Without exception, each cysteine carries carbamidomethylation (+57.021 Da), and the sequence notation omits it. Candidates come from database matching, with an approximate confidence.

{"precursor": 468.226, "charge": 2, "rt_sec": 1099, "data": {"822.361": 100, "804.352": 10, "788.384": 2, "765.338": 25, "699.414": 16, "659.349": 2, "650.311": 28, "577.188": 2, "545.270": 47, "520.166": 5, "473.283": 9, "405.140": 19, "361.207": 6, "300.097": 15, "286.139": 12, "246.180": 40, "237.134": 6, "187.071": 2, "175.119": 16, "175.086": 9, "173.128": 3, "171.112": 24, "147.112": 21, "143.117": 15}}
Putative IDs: {"LGDSW(ox)DVK": "75%"}
Interpreted peaks: 147.11 y1, 246.18 y2, 361.21 y3, 650.31 y5, 765.34 y6, 822.36 y7, 171.11 b2, 286.14 b3, 545.27 y4-H2O, 804.35 y7-H2O, 143.12 a2, 405.14 internal DSW(ox), 520.17 internal DSW(ox)D

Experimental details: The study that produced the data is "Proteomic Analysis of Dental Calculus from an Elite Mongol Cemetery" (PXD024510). Sample source (organism): Homo sapiens. Sample conditions: material: dental calculus (archaeological); extract: SP3 protein extraction, trypsin digest. Enzymatic digestion was performed using trypsin. Analysis was carried out on Q Exactive.